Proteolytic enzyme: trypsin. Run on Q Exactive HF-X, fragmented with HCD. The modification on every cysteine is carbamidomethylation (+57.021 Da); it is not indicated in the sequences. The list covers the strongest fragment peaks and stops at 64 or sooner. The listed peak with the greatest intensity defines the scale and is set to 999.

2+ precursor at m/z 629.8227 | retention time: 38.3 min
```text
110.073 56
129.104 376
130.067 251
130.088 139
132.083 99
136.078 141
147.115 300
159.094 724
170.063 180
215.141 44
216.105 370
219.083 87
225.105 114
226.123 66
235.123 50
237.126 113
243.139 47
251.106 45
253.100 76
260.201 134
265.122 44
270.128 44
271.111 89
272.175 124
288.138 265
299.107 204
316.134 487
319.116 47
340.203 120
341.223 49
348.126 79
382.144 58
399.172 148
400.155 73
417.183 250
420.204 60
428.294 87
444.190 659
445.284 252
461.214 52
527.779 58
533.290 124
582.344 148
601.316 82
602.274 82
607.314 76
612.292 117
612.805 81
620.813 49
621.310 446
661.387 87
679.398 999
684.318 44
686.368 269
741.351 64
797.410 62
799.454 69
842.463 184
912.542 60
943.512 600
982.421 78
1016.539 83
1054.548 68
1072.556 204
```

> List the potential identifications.
WETYPHGQLK (99%)

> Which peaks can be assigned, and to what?
- 147.115: y1
- 260.201: y2
- 445.284: y4
- 582.344: y5
- 679.398: y6
- 340.203: y6++
- 842.463: y7
- 943.512: y8
- 1072.556: y9
- 316.134: b2
- 417.183: b3
- 129.104: y1-H2O
- 130.088: y1-NH3
- 1054.548: y9-H2O
- 527.779: y9-H2O++
- 399.172: b3-H2O
- 982.421: b8-NH3
- 288.138: a2
- 620.813: parent-H2O++
- 621.310: parent-NH3++
- 235.123: int PH
- 237.126: int TY-CO
- 265.122: int TY
- 420.204: int PHGQ
- 533.290: int PHGQL
- 110.073: Imm-H
- 136.078: Imm-Y
- 159.094: Imm-W

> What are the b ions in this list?
b2 and b3.

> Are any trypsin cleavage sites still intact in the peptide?
Missed sites: 0.